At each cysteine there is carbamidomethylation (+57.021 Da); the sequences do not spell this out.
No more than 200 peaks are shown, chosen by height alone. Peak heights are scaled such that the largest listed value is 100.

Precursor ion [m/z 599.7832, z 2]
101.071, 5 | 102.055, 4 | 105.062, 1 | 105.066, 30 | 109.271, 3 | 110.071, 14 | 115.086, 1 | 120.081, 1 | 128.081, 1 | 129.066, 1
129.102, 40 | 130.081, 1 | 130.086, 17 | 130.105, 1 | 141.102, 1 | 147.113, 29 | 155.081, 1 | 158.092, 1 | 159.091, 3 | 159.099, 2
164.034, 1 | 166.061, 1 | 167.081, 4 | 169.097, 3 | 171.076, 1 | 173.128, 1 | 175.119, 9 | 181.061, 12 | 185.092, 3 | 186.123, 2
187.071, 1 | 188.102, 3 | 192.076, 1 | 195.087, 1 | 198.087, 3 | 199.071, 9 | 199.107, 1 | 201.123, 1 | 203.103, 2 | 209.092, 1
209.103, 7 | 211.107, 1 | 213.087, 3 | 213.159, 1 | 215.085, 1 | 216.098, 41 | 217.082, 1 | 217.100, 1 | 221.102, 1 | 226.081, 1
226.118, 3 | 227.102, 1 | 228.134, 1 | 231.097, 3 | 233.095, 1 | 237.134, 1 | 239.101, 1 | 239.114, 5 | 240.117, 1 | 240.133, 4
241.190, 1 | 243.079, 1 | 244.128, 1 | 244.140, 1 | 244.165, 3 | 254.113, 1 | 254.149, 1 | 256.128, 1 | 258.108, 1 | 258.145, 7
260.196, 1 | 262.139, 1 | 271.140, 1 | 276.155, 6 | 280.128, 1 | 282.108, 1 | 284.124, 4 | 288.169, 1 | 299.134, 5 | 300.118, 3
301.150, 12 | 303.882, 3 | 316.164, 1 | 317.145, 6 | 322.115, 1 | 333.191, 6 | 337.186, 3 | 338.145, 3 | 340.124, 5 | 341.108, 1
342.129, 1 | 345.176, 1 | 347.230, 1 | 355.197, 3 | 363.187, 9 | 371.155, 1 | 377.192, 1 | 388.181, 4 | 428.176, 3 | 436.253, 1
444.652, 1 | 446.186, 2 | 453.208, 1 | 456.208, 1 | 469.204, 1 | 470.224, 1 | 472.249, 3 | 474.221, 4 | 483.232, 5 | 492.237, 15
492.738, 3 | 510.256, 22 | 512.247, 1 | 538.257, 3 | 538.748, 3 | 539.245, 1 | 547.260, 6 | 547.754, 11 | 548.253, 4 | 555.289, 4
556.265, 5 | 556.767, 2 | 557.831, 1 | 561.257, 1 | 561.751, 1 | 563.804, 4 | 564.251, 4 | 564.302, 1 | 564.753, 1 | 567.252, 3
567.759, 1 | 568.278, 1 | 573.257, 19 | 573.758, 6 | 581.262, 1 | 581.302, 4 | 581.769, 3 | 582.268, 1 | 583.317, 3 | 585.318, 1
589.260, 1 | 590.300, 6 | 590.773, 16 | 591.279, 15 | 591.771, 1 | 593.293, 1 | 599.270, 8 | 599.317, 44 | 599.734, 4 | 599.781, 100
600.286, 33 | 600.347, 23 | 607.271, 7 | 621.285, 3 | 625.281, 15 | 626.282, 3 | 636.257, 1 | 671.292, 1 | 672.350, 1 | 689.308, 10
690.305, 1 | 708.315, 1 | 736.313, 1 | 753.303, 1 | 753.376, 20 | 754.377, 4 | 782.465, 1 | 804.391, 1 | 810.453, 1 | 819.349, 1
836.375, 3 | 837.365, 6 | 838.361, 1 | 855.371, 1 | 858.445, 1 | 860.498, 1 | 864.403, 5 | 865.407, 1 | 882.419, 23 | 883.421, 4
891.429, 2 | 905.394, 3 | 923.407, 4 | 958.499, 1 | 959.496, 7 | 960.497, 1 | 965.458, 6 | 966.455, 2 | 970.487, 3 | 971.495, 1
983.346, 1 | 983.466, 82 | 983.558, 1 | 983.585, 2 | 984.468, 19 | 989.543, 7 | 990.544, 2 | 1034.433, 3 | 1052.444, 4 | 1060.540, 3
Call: SQTEKDFSEK
Est. probability: 99%
Next best: nothing close
Molecular formula: C50H79N13O21; Explained intensity: 61%; Bond coverage: 9 of 9; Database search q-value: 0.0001; Source protein: Iron-sulfur cluster co-chaperone protein HscB (HSCB, Q8IWL3); Protein positions: 110-119; Protein's organism: Homo sapiens; Observed mass: 1197.552 Da; Order not shown by the fragments: none
Peak annotations:
imm(Q)	101.071
imm(E)	102.055
imm(F)	120.081
y1-H2O	129.102
y1-NH3	130.086
y1-H2O isotope	130.105
y1	147.113
a2	188.102
b2-H2O	198.087
b2-NH3	199.071
internal TE-CO	203.103
internal TE-H2O	213.087
b2	216.098
internal SE	217.082
b2 isotope	217.100
internal TE	231.097
internal KD	244.128
y2-H2O	258.145
y2	276.155
b3-H2O	299.134
b3-NH3	300.118
b3	317.145
y3-H2O	345.176
y3	363.187
y6++	377.192
b4-H2O	428.176
b4	446.186
b8-H2O++	453.208
internal TEKD	474.221
y8-H2O++	483.232
y8++	492.237
y8++ isotope	492.738
y4	510.256
y9-H2O++	547.260
y9-NH3++	547.754
y9-NH3++ isotope	548.253
y9++	556.265
y9++ isotope	556.767
precursor-H2O++	590.773
precursor-H2O++ isotope	591.279
precursor++	599.781
precursor++ isotope	600.286
y5-H2O	607.271
y5	625.281
y5 isotope	626.282
b6-H2O	671.292
b6	689.308
y6	753.376
y6 isotope	754.377
b7-NH3	819.349
b7	836.375
y7-H2O	864.403
y7-H2O isotope	865.407
y7	882.419
y7 isotope	883.421
b8-H2O	905.394
b8	923.407
y8-H2O	965.458
y8-H2O isotope	966.455
y8	983.466
y8 isotope	984.468
b9-H2O	1034.433
b9	1052.444

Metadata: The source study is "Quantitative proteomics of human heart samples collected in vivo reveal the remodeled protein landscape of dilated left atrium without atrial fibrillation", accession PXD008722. The material is from Homo sapiens. Conditions of this sample: material: right atrium biopsy; clinical group: mitral valve regurgitation; fraction: 4. Protease: trypsin. Mass spectrometer: Q Exactive. Fragmentation method: HCD.